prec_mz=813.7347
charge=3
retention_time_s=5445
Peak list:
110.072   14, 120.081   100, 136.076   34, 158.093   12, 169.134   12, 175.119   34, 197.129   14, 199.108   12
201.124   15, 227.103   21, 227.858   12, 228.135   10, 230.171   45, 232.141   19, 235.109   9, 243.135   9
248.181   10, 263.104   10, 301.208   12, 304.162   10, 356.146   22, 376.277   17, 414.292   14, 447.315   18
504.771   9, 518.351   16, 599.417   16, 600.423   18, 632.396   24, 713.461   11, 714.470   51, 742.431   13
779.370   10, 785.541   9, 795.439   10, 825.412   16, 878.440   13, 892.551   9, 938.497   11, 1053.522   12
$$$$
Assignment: FDVNISELPEEIDLSTYIEGR, probability 90%
Mods: none | Calculated monoisotopic mass: 2438.1853 Da | Error: -1.2 ppm | Share of listed intensity explained: 38% | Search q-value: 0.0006 | Protein match: ATP-dependent RNA helicase WM6 (Hel25E, Q27268) | Organism: Drosophila melanogaster | Observed mass: 2438.182 Da | Order taken from the database: F1-D2, V3-I12, S15-E19
Annotation:
y(1) +R: 175.119
y(2) +G: 232.141
y(7): 825.412
y(8) +L: 938.497
y(9) +D: 1053.522
b(2) +FD: 263.104
y(1)-NH3: 158.093
a(2): 235.109
PEE internal: 356.146
immonium F: 120.081
immonium Y: 136.076

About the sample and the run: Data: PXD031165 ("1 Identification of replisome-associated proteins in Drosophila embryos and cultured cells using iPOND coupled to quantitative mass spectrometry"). The analysed material came from Drosophila melanogaster. The sample was digested using trypsin. Dissociation method: HCD.